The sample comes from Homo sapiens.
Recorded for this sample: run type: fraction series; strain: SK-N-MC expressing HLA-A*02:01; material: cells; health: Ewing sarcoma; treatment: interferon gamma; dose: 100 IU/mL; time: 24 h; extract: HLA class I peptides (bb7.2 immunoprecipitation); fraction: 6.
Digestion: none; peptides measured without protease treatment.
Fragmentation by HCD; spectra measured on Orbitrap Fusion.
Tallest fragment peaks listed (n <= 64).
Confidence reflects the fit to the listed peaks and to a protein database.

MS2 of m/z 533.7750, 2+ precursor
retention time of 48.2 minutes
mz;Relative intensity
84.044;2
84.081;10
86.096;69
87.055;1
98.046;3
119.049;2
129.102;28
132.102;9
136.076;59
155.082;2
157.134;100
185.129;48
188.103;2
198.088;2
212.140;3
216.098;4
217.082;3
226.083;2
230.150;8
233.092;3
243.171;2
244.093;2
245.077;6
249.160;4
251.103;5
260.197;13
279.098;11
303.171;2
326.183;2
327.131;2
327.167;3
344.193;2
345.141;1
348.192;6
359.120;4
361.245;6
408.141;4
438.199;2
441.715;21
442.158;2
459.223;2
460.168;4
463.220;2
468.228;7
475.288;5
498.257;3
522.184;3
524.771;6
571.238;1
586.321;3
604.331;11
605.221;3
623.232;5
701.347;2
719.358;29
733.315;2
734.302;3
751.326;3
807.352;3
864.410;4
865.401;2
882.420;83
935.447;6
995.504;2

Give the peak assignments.
y1 (132.102), y2 (260.197), y3 (361.245), y4 (475.288), y5 (604.331), y6 (719.358), y7 (882.420), y7^2 (441.715), y8 (995.504), y8^2 (498.257), b2 (185.129), b3 (348.192), b4 (463.220), b7 (807.352), b8 (935.447), b8^2 (468.228), y2-NH3 (243.171), y5-H2O (586.321), y6-H2O (701.347), y7-H2O (864.410), y7-NH3 (865.401), b8-H2O^2 (459.223), a2 (157.134), parent-H2O^2 (524.771), int NT-CO (188.103), int NT-H2O (198.088), int TK-H2O (212.140), int NT (216.098), int DE-CO (217.082), int EN-H2O (226.083), int TK (230.150), int EN (244.093), int DE (245.077), int YD-CO (251.103), int YD (279.098), int NTK-H2O (326.183), int ENT-H2O (327.131), int NTK (344.193), int ENT (345.141), int DEN (359.120), int YDE (408.141), int DENT (460.168), int YDEN (522.184), E-H2O immonium (84.044), K-NH3 immonium (84.081), L/I immonium (86.096), N immonium (87.055), Y immonium (136.076)

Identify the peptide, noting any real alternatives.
{"ALYDENTKL": "high"}

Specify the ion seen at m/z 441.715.
The peak at m/z 441.715 is assigned to y7^2, which represents the last 7 residues (YDENTKL), charge 2+.